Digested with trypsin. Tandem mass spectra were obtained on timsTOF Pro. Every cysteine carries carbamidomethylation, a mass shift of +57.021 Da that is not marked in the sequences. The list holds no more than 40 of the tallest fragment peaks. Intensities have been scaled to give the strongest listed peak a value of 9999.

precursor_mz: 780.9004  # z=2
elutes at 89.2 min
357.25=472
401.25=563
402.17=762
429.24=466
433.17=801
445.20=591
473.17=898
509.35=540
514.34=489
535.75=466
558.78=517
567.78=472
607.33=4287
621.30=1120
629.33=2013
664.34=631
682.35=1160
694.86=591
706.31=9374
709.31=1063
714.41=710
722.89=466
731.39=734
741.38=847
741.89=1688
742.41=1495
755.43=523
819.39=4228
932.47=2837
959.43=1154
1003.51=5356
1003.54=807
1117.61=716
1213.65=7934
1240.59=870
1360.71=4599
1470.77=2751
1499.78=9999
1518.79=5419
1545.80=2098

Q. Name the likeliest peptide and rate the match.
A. AEFPLALIPEMDSK
Estimated confidence: confident
Also possible: none

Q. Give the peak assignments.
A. 445.20 (b4), 473.17 (int. PEMD), 607.33 (y11²⁺), 629.33 (b6), 706.31 (y6), 714.41 (a7), 742.41 (b7), 819.39 (y7), 932.47 (y8), 1003.51 (y9), 1213.65 (y11), 1360.71 (y12)